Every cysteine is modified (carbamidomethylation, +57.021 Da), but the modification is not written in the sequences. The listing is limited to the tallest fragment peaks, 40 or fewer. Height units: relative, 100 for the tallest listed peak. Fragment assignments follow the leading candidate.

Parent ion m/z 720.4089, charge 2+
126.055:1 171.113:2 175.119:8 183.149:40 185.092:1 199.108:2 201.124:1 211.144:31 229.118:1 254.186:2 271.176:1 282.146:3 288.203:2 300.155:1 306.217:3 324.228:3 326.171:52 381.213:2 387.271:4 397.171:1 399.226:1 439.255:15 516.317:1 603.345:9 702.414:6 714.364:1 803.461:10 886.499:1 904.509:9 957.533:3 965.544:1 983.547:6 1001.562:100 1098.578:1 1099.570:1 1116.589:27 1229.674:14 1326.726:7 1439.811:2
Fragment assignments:
175.119 y1+
288.203 y2+
387.271 y3+
516.317 y4+
603.345 y5+
702.414 y6+
803.461 y7+
904.509 y8+
1001.562 y9+
1116.589 y10+
1229.674 y11+
1326.726 y12+
211.144 b2+
324.228 b3+
439.255 b4+
271.176 y2-NH3+
886.499 y8-H2O+
983.547 y9-H2O+
1098.578 y10-H2O+
1099.570 y10-NH3+
306.217 b3-H2O+
183.149 a2+
1439.811 precursor+
171.113 int(PT-CO)
199.108 int(PT)
201.124 int(TV)
229.118 int(LD)
282.146 int(PTT-H2O)
300.155 int(PTT)
326.171 int(PLD)
399.226 int(PTTV)
Proposed peptide: LPLDPTTVSEVLR, confident, 99%
Formula: C64H110N16O21
Calculated mass: 1438.8031 Da
Backbone bonds with an ion: 12 of 12
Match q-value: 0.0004
Order not shown by the fragments: none

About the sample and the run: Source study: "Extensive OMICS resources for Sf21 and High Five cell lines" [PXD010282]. Species listed for the study: Spodoptera frugiperda and Trichoplusia ni. Experimental condition: strain: Sf21; material: cells; extract: tryptic peptides, high pH reversed-phase prefractionated; method: MaxQuant Andromeda peak list, HCD FTMS. Protease used: trypsin. Fragments with a clear isotope pattern were recalculated as singly charged ions.